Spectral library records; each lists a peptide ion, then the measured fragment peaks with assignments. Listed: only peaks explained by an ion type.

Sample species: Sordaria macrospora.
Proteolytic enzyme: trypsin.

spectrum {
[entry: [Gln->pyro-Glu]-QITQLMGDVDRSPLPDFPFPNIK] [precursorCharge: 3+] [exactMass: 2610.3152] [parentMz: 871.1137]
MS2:
  185.091 ... 5 SP internal
  197.128 ... 5 a2
  212.103 ... 32 PN internal
  213.087 ... 22 PD internal
  217.135 ... 4 FP-CO internal
  225.122 ... 5 b2
  230.113 ... 43 TQ internal
  245.129 ... 4 FP internal
  260.198 ... 5 y2
  298.176 ... 6 a3
  308.160 ... 11 b3-H2O
  325.186 ... 18 PNI internal
  326.170 ... 25 b3
  343.198 ... 15 ITQ internal
  360.154 ... 12 PDF internal
  436.219 ... 24 b4-H2O
  454.226 ... 69 b4
  471.292 ... 76 y4
  539.319 ... 6 a5
  567.314 ... 54 b5
  569.309 ... 8 PFPNI internal
  604.276 ... 4 PDFPF internal
  618.361 ... 7 y5
  698.356 ... 6 b6
  715.414 ... 58 y6
  862.482 ... 56 y7
  977.505 ... 11 y8
  1057.531 ... 5 y9-NH3
  1074.563 ... 100 y9
  1240.594 ... 9 b11
  1284.700 ... 10 y11
  1299.627 ... 7 a12
  1309.625 ... 18 b12-H2O
  1327.625 ... 23 b12
  1509.776 ... 27 a14
  1527.830 ... 12 y13
  1537.766 ... 41 b14
  1741.928 ... 15 y15
  1913.974 ... 86 y17
  2045.015 ... 91 y18
  2158.097 ... 40 y19
}
Assignment confidence: 0.99

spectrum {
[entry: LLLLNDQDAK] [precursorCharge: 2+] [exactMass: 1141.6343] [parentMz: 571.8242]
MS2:
  86.097 ... 93 L/I immonium
  101.071 ... 3 Q immonium
  129.102 ... 8 y1-H2O
  147.113 ... 3 y1
  199.180 ... 100 a2
  218.150 ... 10 y2
  227.175 ... 75 b2
  333.177 ... 3 y3
  340.258 ... 11 b3
  444.210 ... 3 y4-NH3
  461.232 ... 8 y4
  576.262 ... 12 y5
  690.304 ... 48 y6
  803.389 ... 49 y7
  916.474 ... 59 y8
  1029.555 ... 5 y9
}
Assignment confidence: 0.99